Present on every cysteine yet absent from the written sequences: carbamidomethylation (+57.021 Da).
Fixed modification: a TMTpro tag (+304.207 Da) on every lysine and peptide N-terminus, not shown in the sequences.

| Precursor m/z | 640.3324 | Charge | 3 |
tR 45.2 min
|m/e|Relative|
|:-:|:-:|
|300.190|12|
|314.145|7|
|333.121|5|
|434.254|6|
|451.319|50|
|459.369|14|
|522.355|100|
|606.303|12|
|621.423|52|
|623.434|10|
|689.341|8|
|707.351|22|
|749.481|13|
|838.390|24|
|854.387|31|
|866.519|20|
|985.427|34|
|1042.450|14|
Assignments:
m/z 451.319: y1
m/z 522.355: y2
m/z 621.423: y3
m/z 749.481: y4
m/z 434.254: b1
m/z 606.303: b3
m/z 707.351: b4
m/z 854.387: b5
m/z 985.427: b6
m/z 1042.450: b7
m/z 689.341: b4-H2O
m/z 314.145: internal-GQQ
Ranking:
1) EGDTM(+15.99)MGQQVAK, low, 50%
2) EGDTMM(+15.99)GQQVAK, low, 50%
The peaks do not settle the modification site.
Protein's organism: Homo sapiens

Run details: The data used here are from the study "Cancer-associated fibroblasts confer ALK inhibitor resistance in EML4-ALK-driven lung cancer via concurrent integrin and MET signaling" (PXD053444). The origin of the sample is Homo sapiens. Recorded for this sample: run type: fraction series; extract: whole proteome (no phospho-enrichment); tmt channels: vehicle (DMSO) or ALK inhibitor (AL1), monoculture or coculture with fibroblasts, 4 replicates each; fraction: 10. Peptides were produced with trypsin as the protease. Instrument: Q Exactive.